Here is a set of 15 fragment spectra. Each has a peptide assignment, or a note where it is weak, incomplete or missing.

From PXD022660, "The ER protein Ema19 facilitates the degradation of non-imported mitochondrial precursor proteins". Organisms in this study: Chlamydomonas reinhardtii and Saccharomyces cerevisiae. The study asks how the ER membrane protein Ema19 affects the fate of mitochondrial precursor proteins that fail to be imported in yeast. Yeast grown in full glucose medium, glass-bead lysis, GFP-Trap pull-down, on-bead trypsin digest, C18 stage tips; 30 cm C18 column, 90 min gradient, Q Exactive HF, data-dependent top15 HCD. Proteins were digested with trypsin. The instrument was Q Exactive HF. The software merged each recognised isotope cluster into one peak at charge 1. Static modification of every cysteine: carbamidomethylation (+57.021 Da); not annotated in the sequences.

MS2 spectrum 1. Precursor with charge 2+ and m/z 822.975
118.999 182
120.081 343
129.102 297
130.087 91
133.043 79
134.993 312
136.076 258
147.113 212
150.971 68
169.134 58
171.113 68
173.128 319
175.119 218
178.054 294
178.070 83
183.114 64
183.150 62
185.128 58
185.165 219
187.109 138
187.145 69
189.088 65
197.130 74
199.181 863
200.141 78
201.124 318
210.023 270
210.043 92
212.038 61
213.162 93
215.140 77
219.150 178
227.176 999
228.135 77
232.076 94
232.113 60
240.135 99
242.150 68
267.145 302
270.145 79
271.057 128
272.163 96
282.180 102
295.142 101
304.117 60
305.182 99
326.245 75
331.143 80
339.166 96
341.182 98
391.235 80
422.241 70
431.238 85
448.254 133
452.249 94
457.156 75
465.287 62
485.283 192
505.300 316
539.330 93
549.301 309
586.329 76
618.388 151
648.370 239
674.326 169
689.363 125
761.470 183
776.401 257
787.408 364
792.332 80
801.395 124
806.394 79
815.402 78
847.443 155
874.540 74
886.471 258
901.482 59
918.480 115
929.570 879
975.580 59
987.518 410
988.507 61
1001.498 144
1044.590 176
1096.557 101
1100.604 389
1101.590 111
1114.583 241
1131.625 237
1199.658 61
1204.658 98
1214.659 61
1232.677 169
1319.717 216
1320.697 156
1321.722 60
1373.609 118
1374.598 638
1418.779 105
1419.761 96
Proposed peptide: LIVSTSDPTLISISAK
ID confidence: secure
Matched peaks:
227.176,b2
929.570,y9
199.181,a2
201.124,y2-NH3
505.300,y5
129.102,y1-H2O
1131.625,y11
1319.717,y13
147.113,y1
1044.590,y10
1232.677,y12
618.388,y6
1418.779,y14
305.182,y3
272.163,internal-ISA
130.087,y1-NH3
200.141,y2-H2O
326.245,b3
465.287,y9^2+
1214.659,y12-H2O
304.117,internal-TSD

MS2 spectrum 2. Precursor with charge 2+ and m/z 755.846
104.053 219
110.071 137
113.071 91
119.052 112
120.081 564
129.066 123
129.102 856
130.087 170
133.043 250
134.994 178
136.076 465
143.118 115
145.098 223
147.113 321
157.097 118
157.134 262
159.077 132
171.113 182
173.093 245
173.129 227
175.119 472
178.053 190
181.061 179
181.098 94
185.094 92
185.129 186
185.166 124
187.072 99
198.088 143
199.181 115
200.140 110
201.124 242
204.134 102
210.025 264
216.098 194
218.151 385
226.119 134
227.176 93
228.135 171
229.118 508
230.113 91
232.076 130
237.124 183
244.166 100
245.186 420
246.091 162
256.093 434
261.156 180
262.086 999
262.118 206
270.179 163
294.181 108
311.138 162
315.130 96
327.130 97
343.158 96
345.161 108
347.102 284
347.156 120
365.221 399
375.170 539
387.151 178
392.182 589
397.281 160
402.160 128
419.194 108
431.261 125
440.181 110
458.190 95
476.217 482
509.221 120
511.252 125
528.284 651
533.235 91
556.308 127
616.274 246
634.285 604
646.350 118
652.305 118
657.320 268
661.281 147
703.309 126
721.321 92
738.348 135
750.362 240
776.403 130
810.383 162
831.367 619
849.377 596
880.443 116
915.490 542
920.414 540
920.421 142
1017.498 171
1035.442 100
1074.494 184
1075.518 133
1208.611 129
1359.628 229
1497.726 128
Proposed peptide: TATYTYLCDQFK
ID confidence: probable
Matched peaks:
129.102,y1-H2O
120.081,imm F
136.076,imm Y
147.113,y1
133.043,imm C(cam)
173.093,b2
145.098,a2
1074.494,y8
130.087,y1-NH3
810.383,y6
294.181,y2
419.194,b4-H2O

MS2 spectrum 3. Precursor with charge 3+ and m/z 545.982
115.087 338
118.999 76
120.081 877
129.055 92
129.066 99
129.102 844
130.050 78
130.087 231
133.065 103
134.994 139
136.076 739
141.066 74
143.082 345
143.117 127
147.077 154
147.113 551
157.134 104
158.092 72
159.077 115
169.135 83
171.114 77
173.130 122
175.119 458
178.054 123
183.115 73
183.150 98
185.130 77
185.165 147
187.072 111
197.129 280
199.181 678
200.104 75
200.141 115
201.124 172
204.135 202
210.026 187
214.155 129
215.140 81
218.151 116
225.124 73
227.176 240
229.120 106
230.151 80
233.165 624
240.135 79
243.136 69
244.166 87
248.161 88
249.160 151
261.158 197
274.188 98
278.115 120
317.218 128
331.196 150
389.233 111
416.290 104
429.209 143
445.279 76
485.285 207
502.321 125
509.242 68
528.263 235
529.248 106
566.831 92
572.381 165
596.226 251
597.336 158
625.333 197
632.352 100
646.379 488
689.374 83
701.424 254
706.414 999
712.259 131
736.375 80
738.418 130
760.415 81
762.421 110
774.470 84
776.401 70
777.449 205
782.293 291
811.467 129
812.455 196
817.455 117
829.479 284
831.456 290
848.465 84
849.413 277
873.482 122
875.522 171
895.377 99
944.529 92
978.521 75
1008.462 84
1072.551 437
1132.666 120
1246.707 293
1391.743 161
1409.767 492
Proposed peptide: ILYNGSLTKPISTTK
ID confidence: secure
Matched peaks:
129.102,y1-H2O
136.076,imm Y
199.181,a2
147.113,y1
1409.767,y13
646.379,y6
1246.707,y12
227.176,b2
130.087,y1-NH3
875.522,y8
331.196,y3-H2O
1132.666,y11
566.831,y11^2+
248.161,y2
774.470,y7
230.151,y2-H2O

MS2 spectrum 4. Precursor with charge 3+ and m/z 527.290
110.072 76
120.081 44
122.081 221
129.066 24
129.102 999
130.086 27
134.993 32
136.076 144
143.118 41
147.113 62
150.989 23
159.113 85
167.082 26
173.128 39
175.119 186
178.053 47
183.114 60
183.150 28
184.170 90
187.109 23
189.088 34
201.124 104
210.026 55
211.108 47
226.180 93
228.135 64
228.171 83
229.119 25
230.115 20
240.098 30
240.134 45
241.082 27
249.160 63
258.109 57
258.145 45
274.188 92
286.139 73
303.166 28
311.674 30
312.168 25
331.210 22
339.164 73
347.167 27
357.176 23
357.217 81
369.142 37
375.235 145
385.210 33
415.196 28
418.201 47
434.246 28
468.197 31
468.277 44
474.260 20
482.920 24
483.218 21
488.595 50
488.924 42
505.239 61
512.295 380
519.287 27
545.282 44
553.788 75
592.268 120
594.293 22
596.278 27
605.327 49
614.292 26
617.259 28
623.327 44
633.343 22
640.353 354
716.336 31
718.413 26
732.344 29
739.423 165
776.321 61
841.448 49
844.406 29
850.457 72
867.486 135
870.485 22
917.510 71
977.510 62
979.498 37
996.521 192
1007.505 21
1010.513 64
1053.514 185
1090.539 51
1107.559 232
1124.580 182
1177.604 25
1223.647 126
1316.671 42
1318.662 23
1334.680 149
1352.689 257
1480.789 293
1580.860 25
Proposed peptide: VKEVQEQVQHTVR
ID confidence: secure
Matched peaks:
512.295,y4
640.353,y5
1480.789,y12
1352.689,y11
1107.559,y9-NH3
996.521,y8
175.119,y1
1124.580,y9
739.423,y6
1334.680,y11-H2O
375.235,y3
867.486,y7
1223.647,y10
201.124,internal-TV
274.188,y2
228.171,b2
357.217,b3
110.072,imm H
553.788,y9-H2O^2+
339.164,internal-EVQ-H2O
850.457,y7-NH3
228.135,internal-VQ
183.114,internal-TV-H2O
258.109,internal-QE
841.448,b7
211.108,internal-EV-H2O
258.145,internal-KE
240.134,internal-KE-H2O
623.327,y5-NH3
173.128,internal-TV-CO
979.498,y8-NH3
240.098,internal-QE-H2O
311.674,y5-H2O^2+
434.246,y7^2+
229.119,internal-EV
312.168,y5-NH3^2+
357.176,internal-EVQ
230.115,internal-QE-CO

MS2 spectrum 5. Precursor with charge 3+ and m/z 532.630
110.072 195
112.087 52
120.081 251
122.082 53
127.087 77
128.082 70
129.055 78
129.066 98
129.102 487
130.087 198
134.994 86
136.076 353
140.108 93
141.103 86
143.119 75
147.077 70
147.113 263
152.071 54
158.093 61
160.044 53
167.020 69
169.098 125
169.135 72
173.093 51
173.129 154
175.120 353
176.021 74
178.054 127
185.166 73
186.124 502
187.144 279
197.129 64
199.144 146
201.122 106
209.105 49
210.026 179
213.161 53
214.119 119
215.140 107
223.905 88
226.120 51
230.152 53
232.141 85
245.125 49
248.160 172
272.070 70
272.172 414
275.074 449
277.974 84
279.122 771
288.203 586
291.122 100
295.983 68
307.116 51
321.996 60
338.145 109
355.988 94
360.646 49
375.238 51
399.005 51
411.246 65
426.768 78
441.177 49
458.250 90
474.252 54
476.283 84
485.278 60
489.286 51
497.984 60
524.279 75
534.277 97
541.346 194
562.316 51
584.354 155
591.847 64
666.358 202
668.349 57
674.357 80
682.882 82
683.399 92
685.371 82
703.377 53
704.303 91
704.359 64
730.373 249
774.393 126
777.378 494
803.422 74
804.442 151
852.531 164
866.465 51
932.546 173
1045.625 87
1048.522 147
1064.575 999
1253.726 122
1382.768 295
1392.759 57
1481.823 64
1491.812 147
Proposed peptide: NVEAHLKELNSITK
ID confidence: secure
Matched peaks:
186.124,a2
129.102,y1-H2O
1382.768,y12
147.113,y1
666.358,b12-NH3^2+
130.087,y1-NH3
110.072,imm H
932.546,y8
248.160,y2
804.442,y7
1253.726,y11
214.119,b2
1045.625,y9
682.882,y12-H2O^2+
591.847,y10^2+
1481.823,y13
230.152,y2-H2O
562.316,y5

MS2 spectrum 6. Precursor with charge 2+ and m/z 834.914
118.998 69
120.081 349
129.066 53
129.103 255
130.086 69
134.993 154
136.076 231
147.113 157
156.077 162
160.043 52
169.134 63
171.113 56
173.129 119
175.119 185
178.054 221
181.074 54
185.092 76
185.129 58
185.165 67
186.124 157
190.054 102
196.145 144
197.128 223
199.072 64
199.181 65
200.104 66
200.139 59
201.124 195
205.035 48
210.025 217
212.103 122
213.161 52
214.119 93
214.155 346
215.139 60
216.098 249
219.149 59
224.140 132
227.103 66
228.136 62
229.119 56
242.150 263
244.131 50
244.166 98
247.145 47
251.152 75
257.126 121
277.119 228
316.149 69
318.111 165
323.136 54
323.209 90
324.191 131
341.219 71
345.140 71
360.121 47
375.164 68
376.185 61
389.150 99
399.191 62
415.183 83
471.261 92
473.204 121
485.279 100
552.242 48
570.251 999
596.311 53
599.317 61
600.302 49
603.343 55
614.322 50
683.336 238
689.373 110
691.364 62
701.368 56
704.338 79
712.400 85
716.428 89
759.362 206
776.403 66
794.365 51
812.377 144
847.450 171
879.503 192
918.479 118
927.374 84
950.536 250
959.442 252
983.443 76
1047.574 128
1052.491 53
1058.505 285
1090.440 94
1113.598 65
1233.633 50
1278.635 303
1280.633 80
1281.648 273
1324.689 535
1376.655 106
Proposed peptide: SQEPNYAYLETVVR
ID confidence: secure
Matched peaks:
1324.689,y11
950.536,y8
216.098,b2
136.076,imm Y
879.503,y7
175.119,y1
716.428,y6
345.140,b3
1113.598,y9
199.072,b2-NH3
603.343,y5
614.322,y10^2+

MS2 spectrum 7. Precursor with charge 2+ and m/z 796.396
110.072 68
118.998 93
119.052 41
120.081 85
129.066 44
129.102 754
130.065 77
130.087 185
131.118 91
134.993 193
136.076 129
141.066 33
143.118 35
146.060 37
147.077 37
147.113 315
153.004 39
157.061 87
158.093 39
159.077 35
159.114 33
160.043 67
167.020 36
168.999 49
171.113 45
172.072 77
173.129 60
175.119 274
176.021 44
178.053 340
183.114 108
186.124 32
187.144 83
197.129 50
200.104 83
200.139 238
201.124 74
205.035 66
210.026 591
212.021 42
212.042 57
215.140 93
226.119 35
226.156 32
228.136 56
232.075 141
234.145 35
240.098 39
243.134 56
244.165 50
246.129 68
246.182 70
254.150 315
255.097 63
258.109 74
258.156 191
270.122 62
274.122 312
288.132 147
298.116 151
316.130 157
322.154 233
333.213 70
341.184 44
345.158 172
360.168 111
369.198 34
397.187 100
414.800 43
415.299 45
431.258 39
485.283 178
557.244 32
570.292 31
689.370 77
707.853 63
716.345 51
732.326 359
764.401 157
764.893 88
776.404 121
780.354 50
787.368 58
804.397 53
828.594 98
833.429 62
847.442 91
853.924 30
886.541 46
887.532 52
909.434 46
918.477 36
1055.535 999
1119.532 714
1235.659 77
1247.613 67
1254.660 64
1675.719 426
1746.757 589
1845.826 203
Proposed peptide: ICAKPLETELDM(ox)R
ID confidence: probable
Matched peaks:
1055.535,y9-CH4SO
1119.532,y9
274.122,b2
175.119,y1
322.154,y2
258.156,y2-CH4SO
345.158,b3
246.129,a2
1254.660,y11-CH4SO
780.354,y6
158.093,y1-NH3

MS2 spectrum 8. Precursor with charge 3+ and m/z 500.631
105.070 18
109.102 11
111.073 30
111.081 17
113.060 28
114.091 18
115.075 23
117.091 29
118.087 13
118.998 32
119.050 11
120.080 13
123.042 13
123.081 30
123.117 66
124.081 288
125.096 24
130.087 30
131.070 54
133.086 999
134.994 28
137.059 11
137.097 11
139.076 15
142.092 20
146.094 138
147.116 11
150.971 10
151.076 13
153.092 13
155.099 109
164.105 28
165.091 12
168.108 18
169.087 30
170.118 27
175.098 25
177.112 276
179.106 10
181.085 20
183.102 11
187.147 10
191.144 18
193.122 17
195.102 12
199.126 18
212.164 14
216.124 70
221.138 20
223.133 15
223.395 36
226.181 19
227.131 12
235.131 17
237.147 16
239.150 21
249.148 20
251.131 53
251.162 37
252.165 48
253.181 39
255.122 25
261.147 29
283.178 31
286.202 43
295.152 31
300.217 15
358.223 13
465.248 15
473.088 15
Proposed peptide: LAPAAPPPLRAGAAAR
ID confidence: uncertain
Close rivals: LEPYVRRLIGQR, outside chance
More than one sequence is compatible with the scan.
Matched peaks, taking the likeliest candidate:
223.133,y5^2+

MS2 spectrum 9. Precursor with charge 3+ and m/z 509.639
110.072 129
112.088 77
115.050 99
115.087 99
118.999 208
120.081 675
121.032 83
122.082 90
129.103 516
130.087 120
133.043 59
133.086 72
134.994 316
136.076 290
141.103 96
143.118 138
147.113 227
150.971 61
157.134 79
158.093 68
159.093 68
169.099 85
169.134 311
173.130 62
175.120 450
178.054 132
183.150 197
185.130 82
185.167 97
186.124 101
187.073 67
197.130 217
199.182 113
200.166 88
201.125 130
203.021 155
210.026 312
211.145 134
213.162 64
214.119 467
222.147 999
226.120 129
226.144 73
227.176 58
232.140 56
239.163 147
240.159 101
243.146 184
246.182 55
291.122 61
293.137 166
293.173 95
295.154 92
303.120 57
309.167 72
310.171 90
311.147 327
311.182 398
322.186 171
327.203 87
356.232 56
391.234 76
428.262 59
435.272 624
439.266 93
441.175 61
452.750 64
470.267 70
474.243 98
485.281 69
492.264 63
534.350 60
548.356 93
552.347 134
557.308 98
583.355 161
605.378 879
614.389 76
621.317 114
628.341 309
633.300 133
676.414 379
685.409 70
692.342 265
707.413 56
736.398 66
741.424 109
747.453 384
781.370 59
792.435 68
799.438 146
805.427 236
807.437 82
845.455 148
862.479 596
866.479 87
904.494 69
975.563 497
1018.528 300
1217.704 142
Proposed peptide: LPVNKLDAAGILFR
ID confidence: secure
Matched peaks:
605.378,y5
120.081,imm F
435.272,y3
862.479,y8
975.563,y9
175.120,y1
747.453,y7
676.414,y6
183.150,a2
322.186,y2
845.455,y8-NH3
1217.704,y11
211.145,b2
552.347,b5
548.356,y4
439.266,internal-PVNK
112.088,imm R-NH3
158.093,y1-NH3
707.413,y13^2+
356.232,internal-NKL

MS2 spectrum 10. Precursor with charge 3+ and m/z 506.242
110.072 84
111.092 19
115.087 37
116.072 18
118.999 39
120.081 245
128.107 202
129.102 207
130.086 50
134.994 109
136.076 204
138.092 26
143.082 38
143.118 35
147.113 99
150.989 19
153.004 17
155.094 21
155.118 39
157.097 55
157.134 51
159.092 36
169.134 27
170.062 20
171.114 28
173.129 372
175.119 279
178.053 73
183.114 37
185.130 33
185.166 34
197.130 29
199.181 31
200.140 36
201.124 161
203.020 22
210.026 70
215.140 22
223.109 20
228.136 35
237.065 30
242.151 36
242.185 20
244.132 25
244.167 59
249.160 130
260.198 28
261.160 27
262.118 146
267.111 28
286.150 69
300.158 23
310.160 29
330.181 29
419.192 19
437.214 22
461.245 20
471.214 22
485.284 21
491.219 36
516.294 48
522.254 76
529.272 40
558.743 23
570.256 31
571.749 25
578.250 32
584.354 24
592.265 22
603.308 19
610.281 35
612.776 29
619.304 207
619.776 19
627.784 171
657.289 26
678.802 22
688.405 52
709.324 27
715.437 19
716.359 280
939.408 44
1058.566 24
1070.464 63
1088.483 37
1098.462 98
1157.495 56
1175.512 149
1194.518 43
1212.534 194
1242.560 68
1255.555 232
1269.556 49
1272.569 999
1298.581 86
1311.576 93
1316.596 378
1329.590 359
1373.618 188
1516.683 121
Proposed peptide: no peptide assigned

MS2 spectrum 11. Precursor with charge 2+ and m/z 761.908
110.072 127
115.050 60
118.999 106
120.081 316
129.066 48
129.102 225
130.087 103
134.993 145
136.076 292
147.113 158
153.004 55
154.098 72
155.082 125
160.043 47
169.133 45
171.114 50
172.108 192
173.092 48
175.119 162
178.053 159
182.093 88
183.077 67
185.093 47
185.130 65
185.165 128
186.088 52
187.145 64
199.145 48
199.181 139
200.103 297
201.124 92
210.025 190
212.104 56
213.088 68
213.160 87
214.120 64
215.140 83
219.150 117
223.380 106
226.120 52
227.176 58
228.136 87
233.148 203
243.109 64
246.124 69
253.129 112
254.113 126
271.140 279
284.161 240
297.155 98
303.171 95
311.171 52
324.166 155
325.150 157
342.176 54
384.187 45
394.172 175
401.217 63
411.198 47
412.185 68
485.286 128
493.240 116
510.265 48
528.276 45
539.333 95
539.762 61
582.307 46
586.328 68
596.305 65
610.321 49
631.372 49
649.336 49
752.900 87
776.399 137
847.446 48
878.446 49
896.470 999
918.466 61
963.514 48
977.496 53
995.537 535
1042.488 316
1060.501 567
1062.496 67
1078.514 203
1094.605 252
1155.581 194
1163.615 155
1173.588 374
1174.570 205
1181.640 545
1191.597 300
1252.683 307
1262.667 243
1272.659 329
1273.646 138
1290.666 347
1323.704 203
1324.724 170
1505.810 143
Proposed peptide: no reliable match

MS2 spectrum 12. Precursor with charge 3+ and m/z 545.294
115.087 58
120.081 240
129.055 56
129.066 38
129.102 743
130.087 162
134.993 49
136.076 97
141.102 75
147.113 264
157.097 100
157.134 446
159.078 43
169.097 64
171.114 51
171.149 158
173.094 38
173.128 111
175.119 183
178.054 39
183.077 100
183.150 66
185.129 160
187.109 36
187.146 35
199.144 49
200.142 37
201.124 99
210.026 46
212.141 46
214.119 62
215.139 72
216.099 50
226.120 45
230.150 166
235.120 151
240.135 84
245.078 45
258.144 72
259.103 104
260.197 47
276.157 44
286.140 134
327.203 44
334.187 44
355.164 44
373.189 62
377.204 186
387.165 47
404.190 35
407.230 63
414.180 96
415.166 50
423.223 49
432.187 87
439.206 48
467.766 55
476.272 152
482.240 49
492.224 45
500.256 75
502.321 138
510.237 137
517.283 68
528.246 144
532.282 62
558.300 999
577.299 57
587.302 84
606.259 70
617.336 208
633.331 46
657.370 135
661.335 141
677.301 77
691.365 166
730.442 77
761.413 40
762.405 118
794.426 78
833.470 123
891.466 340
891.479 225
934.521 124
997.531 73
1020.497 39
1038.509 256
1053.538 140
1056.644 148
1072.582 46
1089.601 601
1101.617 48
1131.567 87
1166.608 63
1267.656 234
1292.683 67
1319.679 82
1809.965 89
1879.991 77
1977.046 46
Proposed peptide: no confident match

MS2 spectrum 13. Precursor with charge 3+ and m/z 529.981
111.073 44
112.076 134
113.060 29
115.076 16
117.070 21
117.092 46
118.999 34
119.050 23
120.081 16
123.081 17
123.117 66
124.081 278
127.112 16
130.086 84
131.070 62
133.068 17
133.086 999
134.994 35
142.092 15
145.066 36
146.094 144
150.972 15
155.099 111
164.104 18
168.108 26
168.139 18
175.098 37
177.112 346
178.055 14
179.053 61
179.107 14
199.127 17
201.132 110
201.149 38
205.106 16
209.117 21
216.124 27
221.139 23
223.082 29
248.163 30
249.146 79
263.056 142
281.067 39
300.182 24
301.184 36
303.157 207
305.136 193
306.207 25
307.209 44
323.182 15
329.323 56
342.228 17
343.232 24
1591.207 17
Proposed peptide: unidentified

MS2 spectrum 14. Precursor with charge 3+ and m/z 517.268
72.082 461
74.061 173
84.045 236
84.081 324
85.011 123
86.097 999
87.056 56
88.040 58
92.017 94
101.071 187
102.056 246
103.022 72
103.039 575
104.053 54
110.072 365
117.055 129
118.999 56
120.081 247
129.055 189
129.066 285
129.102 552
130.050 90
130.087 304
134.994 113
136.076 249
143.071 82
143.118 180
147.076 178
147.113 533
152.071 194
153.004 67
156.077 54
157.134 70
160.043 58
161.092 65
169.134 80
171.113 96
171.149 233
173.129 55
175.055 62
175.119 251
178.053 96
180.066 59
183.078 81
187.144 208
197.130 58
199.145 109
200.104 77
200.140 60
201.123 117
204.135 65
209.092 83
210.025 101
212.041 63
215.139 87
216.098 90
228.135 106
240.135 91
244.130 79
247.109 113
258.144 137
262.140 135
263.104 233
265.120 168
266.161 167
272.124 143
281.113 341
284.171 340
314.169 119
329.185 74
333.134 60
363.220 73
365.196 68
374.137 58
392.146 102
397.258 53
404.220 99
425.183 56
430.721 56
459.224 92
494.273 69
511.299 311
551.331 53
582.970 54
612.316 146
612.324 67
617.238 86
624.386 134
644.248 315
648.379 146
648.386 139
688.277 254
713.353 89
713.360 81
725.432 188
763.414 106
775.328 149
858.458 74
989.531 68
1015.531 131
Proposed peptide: unknown

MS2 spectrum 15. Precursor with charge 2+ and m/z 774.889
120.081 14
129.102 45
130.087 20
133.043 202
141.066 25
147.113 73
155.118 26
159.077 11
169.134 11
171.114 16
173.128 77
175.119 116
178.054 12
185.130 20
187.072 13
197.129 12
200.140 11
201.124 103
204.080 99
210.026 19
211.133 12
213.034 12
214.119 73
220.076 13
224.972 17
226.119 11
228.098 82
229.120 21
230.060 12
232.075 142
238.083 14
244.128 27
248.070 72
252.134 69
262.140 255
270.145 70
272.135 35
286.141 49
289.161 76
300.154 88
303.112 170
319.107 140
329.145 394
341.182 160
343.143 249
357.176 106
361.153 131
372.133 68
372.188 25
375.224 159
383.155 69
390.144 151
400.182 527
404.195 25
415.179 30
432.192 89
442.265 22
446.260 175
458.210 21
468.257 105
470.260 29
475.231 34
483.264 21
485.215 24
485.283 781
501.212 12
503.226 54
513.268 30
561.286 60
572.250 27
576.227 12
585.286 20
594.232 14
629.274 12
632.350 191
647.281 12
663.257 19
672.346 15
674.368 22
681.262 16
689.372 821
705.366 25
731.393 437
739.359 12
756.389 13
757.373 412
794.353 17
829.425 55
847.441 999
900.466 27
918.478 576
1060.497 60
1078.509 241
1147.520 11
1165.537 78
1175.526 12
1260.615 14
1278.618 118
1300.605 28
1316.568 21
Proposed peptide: no reliable match